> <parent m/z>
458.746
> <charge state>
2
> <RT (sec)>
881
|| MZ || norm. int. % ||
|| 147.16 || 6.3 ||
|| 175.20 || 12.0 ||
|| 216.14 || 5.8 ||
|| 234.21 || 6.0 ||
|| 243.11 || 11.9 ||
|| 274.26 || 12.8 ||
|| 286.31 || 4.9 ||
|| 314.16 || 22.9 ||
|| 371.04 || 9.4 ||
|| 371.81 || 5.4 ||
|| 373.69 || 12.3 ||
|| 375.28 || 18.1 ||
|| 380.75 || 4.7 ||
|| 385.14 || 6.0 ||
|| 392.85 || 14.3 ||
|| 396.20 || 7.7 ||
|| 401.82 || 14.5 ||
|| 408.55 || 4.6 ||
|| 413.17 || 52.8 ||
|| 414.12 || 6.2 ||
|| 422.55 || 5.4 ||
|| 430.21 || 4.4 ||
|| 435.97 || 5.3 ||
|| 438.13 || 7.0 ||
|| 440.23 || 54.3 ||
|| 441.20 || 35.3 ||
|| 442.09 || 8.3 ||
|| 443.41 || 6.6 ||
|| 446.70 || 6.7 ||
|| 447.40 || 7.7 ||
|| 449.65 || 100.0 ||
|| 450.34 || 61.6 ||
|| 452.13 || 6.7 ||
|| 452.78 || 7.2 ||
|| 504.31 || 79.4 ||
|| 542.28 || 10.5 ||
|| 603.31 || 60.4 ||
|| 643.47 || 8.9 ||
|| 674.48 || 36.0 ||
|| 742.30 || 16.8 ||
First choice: GGQAVETVR
Probability: 99%
Also possible: n/a
Mods: none
Bond coverage: 8 of 8
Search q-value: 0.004
Order not fixed by the main ion series: none
Fragment ions: y1 +R at 175.20, y2 +V at 274.26, y3 +T at 375.28, y4 +E at 504.31, y5 +V at 603.31, y6 +A at 674.48, y7++ +Q at 401.82, y8++ +G at 430.21, b3 +GGQ at 243.11, b4 +A at 314.16, b5 +V at 413.17, b6 +E at 542.28, b7 +T at 643.47, b8 +V at 742.30, y7-H2O++ at 392.85, b5-NH3 at 396.20, prec-H2O++ at 449.65, b5 M+1 at 414.12

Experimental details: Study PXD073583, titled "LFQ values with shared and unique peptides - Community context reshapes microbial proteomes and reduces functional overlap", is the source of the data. Cell pellets sonicated, proteins separated by SDS-PAGE with in-gel digestion, or S-Trap plus basic pH reversed-phase fractionation for pairwise pellets; supernatants enriched with StrataClean beads then gel. C18 nanoLC, CID data-dependent MS/MS on LTQ Orbitrap, Velos Pro or Elite. Proteins were proteolysed with trypsin. Note that fragmentation was by CID. MS2 resolution: low (0.5 m/z tolerance).